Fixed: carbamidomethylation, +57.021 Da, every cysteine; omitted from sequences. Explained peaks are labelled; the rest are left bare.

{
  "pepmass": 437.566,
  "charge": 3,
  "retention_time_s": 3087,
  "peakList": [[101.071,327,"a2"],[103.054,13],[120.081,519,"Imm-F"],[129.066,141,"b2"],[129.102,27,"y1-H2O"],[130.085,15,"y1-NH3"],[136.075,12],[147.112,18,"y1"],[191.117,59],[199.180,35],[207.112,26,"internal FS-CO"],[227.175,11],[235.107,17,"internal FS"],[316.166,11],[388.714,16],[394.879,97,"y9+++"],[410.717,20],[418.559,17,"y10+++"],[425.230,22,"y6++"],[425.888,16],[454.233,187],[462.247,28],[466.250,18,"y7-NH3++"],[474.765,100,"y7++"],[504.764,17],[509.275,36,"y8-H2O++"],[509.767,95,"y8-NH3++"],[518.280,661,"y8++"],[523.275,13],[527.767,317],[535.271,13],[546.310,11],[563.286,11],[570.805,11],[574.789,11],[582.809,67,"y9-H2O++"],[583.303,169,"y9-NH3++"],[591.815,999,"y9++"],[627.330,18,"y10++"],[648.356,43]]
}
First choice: GAFSVVRRCMK
Confidence in the match: 99%
Other candidates: none
Intensity explained: 80%
Backbone bonds with an ion: 6 of 10
From protein: Calcium/calmodulin-dependent protein kinase type II subunit delta (CAMK2D, Q13557)
Protein positions: 23-33
Species: Homo sapiens
Precursor neutral mass: 1309.676 Da

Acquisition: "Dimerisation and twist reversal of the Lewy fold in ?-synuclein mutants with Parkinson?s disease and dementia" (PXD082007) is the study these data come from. Species sampled: Homo sapiens. Conditions of this sample: material: brain; extract: sarkosyl-insoluble fraction; method: label-free LC-MS/MS, Q Exactive Plus. Protein cleavage by trypsin. Peptides were fragmented with HCD.